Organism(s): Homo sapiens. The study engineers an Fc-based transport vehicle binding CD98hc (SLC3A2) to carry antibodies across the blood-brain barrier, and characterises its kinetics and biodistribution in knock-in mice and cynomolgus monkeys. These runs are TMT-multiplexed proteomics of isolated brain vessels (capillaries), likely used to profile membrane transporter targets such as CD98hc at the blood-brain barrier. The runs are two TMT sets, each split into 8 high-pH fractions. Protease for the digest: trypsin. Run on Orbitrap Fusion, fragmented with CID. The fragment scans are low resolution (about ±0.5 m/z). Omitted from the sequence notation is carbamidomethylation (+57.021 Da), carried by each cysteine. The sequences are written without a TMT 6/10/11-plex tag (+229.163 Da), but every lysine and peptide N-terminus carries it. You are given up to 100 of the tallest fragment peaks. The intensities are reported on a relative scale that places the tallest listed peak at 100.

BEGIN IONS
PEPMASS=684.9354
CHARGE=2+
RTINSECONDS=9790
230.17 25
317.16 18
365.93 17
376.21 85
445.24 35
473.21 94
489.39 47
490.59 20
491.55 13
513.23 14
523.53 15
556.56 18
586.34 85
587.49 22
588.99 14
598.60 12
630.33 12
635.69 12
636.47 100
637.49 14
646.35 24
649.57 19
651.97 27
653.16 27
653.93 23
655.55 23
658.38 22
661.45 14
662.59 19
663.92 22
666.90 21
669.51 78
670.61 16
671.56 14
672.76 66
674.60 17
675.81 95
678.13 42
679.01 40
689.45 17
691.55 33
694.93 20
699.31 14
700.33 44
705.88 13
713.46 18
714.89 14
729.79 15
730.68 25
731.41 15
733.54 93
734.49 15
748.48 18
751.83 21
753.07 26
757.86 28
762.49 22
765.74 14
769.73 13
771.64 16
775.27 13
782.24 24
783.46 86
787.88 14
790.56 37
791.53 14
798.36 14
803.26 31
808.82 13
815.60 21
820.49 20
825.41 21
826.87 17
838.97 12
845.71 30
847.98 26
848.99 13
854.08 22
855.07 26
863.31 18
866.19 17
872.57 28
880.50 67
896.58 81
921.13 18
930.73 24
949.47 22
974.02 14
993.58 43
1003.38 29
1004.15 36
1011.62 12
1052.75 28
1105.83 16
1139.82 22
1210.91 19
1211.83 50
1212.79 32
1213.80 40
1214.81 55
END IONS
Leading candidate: SGVLFFLK (prob. 0.99)
Mods: only the fixed ones
Molecular formula: C62[13C]8H111N11[15N]2O14
Calculated monoisotopic mass: 1367.8583 Da
Protein: Laminin subunit alpha-5 (LAMA5, O15230)
Location: 2976-2983
Observed mass: 1367.856 Da
Marked peaks: y1 +K (376.21), y2 +L (489.39), y3 +F (636.47), y4 +F (783.46), y5 +L (896.58), y7 +GV (1052.75), b1 +S (317.16), b3 +GV (473.21), b4 +L (586.34), b5 +F (733.54), b6 +F (880.50), b7 +L (993.58), a3 (445.24), precursor-H2O 2+ (675.81), y2 13C (490.59), b4 13C (587.49), y3 13C (637.49), b5 13C (734.49)